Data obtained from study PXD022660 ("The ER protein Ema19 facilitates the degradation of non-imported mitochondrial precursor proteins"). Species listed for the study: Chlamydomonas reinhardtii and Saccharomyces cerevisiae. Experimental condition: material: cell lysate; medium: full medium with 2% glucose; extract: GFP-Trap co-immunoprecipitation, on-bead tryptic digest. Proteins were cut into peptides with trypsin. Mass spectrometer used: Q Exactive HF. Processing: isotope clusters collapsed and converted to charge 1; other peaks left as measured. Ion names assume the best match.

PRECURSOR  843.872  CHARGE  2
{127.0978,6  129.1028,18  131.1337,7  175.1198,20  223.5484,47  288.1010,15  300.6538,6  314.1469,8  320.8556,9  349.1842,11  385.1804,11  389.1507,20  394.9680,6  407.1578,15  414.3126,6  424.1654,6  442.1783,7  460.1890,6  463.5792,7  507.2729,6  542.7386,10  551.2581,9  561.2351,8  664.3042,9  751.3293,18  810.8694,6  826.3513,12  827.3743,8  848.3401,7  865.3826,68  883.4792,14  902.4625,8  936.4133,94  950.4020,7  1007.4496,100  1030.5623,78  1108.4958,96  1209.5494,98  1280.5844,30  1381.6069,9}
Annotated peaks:
y1 175.1198
b3-H2O 288.1010
y3 349.1842
b4-H2O 389.1507
b4 407.1578
b5-H2O 460.1890
b6-H2O 561.2351
y6 664.3042
b8 751.3293
y8-NH3 848.3401
y8 865.3826
b10 936.4133
y10 1007.4496
y11 1108.4958
y12 1209.5494
y13 1280.5844
Top candidate: SSMTATTAANSNSNSSR 99%
Formula: C62H107N23O30S
Theoretical neutral mass: 1685.7275 Da
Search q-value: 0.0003
From protein: Casein kinase I homolog 1 (YCK1, P23291)